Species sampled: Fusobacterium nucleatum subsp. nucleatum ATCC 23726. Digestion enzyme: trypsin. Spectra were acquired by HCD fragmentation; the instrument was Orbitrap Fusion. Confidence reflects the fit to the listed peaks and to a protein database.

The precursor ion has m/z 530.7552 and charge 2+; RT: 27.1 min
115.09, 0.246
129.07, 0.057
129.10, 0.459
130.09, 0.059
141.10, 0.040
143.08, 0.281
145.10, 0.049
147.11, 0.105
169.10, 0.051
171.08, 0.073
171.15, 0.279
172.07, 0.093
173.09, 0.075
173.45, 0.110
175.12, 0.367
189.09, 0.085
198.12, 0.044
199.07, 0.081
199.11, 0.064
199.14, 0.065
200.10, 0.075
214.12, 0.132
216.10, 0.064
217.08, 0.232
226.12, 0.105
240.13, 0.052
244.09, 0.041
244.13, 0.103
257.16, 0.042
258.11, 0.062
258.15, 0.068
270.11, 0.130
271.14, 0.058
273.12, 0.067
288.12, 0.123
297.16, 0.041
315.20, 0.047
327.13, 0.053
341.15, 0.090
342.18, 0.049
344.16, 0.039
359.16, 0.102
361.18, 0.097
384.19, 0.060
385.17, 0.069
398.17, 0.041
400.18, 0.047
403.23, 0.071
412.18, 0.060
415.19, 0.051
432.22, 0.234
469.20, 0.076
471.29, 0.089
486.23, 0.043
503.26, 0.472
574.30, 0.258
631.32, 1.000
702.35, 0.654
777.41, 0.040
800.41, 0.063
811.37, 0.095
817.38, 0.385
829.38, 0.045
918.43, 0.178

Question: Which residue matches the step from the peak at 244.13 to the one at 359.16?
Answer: They sit 115.03 apart, and that matches aspartate (D) (residue mass 115.03).

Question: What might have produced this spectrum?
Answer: AATDAGAAAADR
Confidence: 0.99

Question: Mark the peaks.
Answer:
- 175.12: y1+
- 361.18: y3+
- 432.22: y4+
- 503.26: y5+
- 574.30: y6+
- 631.32: y7+
- 702.35: y8+
- 817.38: y9+
- 918.43: y10+
- 143.08: b2+
- 244.13: b3+
- 359.16: b4+
- 273.12: y2-NH3+
- 344.16: y3-NH3+
- 415.19: y4-NH3+
- 486.23: y5-NH3+
- 226.12: b3-H2O+
- 341.15: b4-H2O+
- 412.18: b5-H2O+
- 469.20: b6-H2O+
- 115.09: a2+
- 129.07: internal AG
- 145.10: internal AT-CO
- 173.09: internal AT
- 189.09: internal TD-CO
- 199.07: internal TD-H2O
- 200.10: internal AGA
- 214.12: internal AAA
- 217.08: internal TD
- 244.09: internal DAG
- 258.11: internal AAD
- 270.11: internal ATD-H2O
- 271.14: internal AGAA
- 288.12: internal ATD

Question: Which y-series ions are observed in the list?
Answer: y1, y3, y4, y5, y6, y7, y8, y9 and y10.